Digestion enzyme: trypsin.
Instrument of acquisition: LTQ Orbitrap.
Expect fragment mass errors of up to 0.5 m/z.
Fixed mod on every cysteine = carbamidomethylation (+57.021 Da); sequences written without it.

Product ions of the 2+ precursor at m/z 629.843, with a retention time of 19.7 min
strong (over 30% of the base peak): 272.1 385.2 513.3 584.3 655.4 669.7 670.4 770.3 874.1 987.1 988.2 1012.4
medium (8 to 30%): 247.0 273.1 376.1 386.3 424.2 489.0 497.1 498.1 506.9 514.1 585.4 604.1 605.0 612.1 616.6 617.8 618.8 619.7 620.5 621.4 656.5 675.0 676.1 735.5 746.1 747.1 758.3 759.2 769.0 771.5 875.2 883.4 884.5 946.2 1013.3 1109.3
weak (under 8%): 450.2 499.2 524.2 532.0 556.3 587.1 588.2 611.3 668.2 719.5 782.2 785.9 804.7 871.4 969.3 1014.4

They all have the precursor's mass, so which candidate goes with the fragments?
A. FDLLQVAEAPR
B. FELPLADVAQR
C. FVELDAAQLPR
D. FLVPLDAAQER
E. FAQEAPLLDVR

Candidate C. Matched fragment ions of the b and y series: 8 for A, 3 for B, 18 for C, 2 for D and 1 for E.

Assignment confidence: almost certain, 99%
Matched peaks: 247.0 b(2) | 272.1 y(2) | 376.1 b(3) | 385.2 y(3) | 386.3 y(3) isotope | 489.0 b(4) | 506.9 y(9)++ | 513.3 y(4) | 514.1 y(4) isotope | 556.3 y(10)++ | 584.3 y(5) | 585.4 y(5) isotope | 587.1 b(5)-NH3 | 604.1 b(5) | 655.4 y(6) | 656.5 y(6) isotope | 675.0 b(6) | 676.1 b(6) isotope | 746.1 b(7) | 747.1 b(7) isotope | 770.3 y(7) | 771.5 y(7) isotope | 874.1 b(8) | 875.2 b(8) isotope | 883.4 y(8) | 884.5 y(8) isotope | 969.3 b(9)-H2O | 1012.4 y(9) | 1013.3 y(9) isotope